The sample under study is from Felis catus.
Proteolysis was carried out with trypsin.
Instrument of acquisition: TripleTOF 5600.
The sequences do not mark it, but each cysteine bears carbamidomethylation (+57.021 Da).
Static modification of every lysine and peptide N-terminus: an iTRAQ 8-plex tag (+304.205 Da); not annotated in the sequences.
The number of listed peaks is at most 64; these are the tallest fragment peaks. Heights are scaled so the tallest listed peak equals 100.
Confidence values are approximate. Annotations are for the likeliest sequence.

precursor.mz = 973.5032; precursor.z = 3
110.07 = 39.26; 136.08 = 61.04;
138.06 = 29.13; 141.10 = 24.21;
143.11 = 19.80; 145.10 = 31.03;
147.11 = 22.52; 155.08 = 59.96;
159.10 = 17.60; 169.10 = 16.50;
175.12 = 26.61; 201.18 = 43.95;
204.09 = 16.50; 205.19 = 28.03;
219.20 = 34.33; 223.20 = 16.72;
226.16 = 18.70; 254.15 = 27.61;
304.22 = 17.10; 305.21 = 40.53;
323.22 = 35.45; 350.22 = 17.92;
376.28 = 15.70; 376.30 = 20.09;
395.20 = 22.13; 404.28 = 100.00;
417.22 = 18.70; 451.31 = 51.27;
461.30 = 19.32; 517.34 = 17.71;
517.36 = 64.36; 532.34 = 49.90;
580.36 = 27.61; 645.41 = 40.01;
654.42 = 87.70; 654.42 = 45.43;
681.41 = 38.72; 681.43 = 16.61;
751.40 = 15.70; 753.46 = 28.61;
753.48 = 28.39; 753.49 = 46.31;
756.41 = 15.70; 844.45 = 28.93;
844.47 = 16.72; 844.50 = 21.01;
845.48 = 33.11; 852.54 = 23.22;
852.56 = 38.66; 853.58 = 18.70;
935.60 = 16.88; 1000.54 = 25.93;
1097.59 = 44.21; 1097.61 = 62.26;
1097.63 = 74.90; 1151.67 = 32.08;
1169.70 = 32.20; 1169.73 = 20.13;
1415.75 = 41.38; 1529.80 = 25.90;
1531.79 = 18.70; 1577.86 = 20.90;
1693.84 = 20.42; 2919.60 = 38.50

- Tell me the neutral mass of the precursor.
  2917.488 Da, from (m/z − 1.00728) × 3.

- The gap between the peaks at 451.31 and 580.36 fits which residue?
  The residue mass of glutamate (E) is 129.04, which matches the gap of 129.05.

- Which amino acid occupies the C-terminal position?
  Lysine (K).

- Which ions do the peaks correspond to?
  404.28 b(1), 517.36 b(2), 1097.61 y(7), 136.08 imm. Y, 451.31 y(1), 753.49 b(4), 654.42 b(3), 1415.75 b(10), 305.21 cleaved tag, 110.07 imm. H, 681.41 y(3), 852.56 b(5), 1169.70 b(8), 1151.67 b(8)-H2O, 580.36 y(2), 1000.54 y(6), 1529.80 b(11), 350.22 internal-IHV, 935.60 b(6)-H2O, 844.47 y(4), 756.41 b(11)-H2O++

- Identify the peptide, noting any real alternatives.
  VIHVVTSEMDNYEPGVYTEK - confident

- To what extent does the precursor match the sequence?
  Calculated m/z: 973.5070; error: -3.9 ppm.

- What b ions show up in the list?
  b1, b2, b3, b4, b5, b8, b10 and b11.

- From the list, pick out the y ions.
  y1, y2, y3, y4, y6 and y7.